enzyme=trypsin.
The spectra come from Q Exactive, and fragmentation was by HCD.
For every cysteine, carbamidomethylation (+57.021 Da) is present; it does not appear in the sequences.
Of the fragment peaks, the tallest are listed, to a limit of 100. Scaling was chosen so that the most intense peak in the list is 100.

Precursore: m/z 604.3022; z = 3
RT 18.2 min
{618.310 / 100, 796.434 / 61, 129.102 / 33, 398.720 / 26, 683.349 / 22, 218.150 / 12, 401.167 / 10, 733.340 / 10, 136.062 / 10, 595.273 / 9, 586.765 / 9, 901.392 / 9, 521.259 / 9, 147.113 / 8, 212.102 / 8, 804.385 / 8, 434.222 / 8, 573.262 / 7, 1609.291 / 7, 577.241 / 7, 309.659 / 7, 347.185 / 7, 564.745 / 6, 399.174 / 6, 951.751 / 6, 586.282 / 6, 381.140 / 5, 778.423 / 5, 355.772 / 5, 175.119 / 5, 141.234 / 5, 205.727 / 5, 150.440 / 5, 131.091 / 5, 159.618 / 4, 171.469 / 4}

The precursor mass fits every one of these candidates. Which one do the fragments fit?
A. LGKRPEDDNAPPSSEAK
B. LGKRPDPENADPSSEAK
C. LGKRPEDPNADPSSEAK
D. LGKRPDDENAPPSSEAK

Which one? C, LGKRPEDPNADPSSEAK. Counting the matched b and y ions gives 8 for A, 8 for B, 10 for C and 6 for D.

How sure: 0.99
Labelled peaks: y1-H2O 129.102, y1 147.113, internal PN 212.102, y2 218.150, y6²⁺ 309.659, b7²⁺ 398.720, internal PSSE 401.167, y4 434.222, y5 521.259, y6 618.310, y7 733.340, b7-H2O 778.423, b7 796.434, y8 804.385, y9-NH3 901.392